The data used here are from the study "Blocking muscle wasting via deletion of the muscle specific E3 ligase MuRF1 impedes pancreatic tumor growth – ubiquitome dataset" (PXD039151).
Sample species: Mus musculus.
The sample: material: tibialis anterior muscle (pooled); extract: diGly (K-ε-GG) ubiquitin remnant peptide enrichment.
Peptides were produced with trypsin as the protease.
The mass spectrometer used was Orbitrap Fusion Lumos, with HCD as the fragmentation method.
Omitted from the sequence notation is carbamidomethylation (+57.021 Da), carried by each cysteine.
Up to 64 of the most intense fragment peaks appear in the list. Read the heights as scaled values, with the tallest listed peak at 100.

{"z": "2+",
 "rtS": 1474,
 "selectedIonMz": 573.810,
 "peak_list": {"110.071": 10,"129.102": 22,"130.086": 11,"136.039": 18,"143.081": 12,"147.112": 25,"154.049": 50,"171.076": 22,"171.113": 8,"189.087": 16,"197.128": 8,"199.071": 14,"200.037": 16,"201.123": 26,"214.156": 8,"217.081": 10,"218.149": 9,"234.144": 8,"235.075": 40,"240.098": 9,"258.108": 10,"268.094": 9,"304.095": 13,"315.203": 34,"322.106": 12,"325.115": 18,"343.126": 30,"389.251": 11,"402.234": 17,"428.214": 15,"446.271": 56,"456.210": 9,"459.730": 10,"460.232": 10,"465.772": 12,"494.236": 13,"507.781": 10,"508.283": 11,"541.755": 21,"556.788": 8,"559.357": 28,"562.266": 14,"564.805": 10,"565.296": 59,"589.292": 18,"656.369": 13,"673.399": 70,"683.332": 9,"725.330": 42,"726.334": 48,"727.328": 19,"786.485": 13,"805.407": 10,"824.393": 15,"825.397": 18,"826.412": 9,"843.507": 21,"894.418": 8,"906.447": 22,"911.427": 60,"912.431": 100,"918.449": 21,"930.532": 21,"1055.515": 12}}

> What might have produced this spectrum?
{"ESSGLNLGK[+114.0429]K": 0.99}

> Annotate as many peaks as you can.
673.399 is y5; 565.296 is prec-NH3++; 446.271 is y3; 343.126 is b4-H2O; 559.357 is y4; 147.112 is y1; 129.102 is y1-H2O; 930.532 is y8; 843.507 is y7; 189.087 is a2; 199.071 is b2-H2O; 786.485 is y6; 656.369 is y5-NH3; 465.772 is y8++; 389.251 is y2; 130.086 is y1-NH3; 564.805 is prec-H2O++; 217.081 is b2; 456.210 is b5-H2O; 683.332 is b7-H2O
Probably mixed in: SM[+15.9949]SVYCSPAK, 2+, precursor 573.25. Ions: 218.149 is y2; 235.075 is b2; 315.203 is y3; 322.106 is b3; 402.234 is y4; 562.266 is y5; 725.330 is y6; 824.393 is y7; 911.427 is y8